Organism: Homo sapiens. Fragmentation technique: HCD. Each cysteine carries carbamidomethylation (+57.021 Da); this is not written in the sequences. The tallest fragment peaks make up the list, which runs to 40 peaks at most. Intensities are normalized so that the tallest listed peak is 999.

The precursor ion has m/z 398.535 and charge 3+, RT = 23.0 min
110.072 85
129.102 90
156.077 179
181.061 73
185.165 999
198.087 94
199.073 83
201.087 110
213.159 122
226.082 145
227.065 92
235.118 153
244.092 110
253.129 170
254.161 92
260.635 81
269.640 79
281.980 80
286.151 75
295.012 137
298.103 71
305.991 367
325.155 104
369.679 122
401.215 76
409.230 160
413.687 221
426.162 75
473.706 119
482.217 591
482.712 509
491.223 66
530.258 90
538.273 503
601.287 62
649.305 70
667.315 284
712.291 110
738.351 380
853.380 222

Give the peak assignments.
110.072	imm H
156.077	y1
185.165	a2
201.087	internal-AE
213.159	b2
235.118	y2-H2O
244.092	internal-QD
253.129	y2
254.161	internal-RP
260.635	y4-H2O²⁺
269.640	y4²⁺
286.151	internal-ER
325.155	y5-H2O²⁺
369.679	y6²⁺
409.230	y3
482.217	y8-H2O²⁺
482.712	y8-NH3²⁺
491.223	y8²⁺
538.273	y4
649.305	y5-H2O
667.315	y5
738.351	y6
853.380	y7

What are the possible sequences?
1. VIQDAEERPH | confident

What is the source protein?
Serine/threonine-protein kinase PLK4 (PLK4, O00444), residues 360 to 369.

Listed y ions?
y1, y2, y3, y4, y5, y6, y7 and y8.